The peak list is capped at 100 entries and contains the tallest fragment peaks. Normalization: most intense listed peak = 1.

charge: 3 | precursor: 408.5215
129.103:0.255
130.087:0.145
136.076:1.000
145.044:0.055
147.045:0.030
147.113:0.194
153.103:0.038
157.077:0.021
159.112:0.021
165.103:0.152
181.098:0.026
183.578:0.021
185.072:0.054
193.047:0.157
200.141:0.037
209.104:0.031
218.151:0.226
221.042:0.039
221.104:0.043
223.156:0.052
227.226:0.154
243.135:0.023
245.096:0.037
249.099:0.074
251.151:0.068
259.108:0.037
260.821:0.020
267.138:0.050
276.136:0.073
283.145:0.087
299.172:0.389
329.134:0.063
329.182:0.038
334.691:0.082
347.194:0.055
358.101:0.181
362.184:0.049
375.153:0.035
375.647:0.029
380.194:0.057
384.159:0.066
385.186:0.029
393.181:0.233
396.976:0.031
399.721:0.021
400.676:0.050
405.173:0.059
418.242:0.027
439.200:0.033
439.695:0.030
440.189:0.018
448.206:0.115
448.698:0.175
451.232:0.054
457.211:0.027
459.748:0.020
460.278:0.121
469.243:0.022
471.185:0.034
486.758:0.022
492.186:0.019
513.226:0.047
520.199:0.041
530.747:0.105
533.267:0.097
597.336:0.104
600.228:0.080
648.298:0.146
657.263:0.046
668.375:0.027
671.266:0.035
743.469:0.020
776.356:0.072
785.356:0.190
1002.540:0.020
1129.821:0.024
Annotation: y1-H2O = 129.103, y1-NH3 = 130.087, Y immonium = 136.076, y1 = 147.113, y4^2 = 267.138, int FQ = 276.136, a2 = 283.145, y6^2 = 393.181, y3 = 418.242, b3 = 439.200, y7-H2O^2 = 448.206, y7-NH3^2 = 448.698, y7^2 = 457.211, y8^2 = 530.747, y4 = 533.267, y5 = 648.298, y6 = 785.356
Sequences that fit:
* YFQHDDRDK 0.99
Explained intensity: 46%
Protein match: Thyroid hormone receptor-associated protein 3b isoform X1 (thrap3b, A0AB32TCL0)
Position in protein: 821-829

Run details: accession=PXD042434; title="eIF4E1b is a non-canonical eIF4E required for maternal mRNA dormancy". Biological source: Danio rerio. Digestion: trypsin. For these spectra the fragmentation method was HCD.